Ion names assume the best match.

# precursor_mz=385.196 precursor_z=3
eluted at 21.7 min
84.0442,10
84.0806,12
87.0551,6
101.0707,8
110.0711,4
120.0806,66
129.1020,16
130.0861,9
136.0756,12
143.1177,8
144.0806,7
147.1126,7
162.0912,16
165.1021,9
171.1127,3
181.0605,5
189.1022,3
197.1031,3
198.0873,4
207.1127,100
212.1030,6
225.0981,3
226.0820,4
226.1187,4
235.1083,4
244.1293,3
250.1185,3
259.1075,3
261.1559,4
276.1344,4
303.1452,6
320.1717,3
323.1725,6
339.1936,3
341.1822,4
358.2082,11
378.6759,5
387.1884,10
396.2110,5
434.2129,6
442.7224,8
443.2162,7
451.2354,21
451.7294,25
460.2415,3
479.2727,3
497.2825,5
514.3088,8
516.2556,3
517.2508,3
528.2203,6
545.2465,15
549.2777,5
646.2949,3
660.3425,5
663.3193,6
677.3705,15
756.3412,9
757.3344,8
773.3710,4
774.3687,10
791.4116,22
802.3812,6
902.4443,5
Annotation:
- 147.1126: y(1)
- 261.1559: y(2)
- 358.2082: y(3)
- 514.3088: y(4)
- 677.3705: y(5)
- 339.1936: y(5)++
- 791.4116: y(6)
- 396.2110: y(6)++
- 460.2415: y(7)++
- 235.1083: b(2)
- 129.1020: y(1)-H2O
- 130.0861: y(1)-NH3
- 244.1293: y(2)-NH3
- 341.1822: y(3)-NH3
- 497.2825: y(4)-NH3
- 660.3425: y(5)-NH3
- 902.4443: y(7)-NH3
- 451.7294: y(7)-NH3++
- 207.1127: a(2)
- 212.1030: internal-PN
- 276.1344: internal-FQ
- 320.1717: internal-YR
- 434.2129: internal-NYR
- 84.0442: imm Q-NH3
- 84.0806: imm K-NH3
- 87.0551: imm N
- 101.0707: imm Q
- 120.0806: imm F
- 136.0756: imm Y
First choice: SFQNYRPNK [confident]
PTMs: none; Formula: C51H76N16O15; Bond coverage: 7 of 8; Measured neutral mass: 1152.566 Da; Cleavage: one end was not made by the enzyme

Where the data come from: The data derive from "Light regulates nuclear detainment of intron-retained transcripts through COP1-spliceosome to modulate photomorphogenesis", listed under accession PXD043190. The biological source of the sample is Arabidopsis thaliana. Sample details: genotype: DCS1 overexpression (YFP tag); treatment: immunoprecipitation bait DCS1 (YFP tag). Proteolysis was carried out with trypsin. Fragmentation by HCD; spectra measured on Orbitrap Fusion.